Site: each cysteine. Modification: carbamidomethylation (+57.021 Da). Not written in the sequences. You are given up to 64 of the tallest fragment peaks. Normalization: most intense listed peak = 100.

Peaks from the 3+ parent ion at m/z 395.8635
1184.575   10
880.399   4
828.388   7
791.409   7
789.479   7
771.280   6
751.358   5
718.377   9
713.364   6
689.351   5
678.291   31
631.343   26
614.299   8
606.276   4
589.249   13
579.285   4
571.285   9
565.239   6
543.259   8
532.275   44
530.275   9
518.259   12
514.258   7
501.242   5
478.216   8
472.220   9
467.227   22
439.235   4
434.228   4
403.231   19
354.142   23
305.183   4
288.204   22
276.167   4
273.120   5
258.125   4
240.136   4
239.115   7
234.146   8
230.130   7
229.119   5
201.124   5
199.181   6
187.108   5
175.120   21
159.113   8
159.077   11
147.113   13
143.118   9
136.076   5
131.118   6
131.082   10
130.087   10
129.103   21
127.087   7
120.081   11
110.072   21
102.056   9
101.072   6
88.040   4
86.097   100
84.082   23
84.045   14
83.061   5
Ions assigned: 147.113 y1, 234.146 y2, 478.216 y4, 606.276 y5, 239.115 b2, 354.142 b3, 467.227 b4, 129.103 y1-18, 130.087 y1-17, 589.249 y5-17, 439.235 a4, 84.045 immonium E-18, 84.082 immonium K-17, 86.097 immonium L/I, 88.040 immonium D, 101.072 immonium Q, 102.056 immonium E, 110.072 immonium H
Suggested sequence: THDILQDESK
Certainty: 99%
Not ruled out: n/a
PTMs: none | Error: +1.1 ppm | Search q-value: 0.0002

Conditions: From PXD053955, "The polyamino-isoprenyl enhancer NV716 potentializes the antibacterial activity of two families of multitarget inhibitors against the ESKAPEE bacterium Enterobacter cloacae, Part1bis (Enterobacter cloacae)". Species sampled: Enterobacter cloacae. The sample: strain: ATCC 23355; material: cell lysate; extract: streptavidin enrichment of click-labelled proteins. The digestion used trypsin. Tandem mass spectra were obtained on Q Exactive Plus. Fragment peaks have been charge-reduced to 1+ wherever their charge could be determined.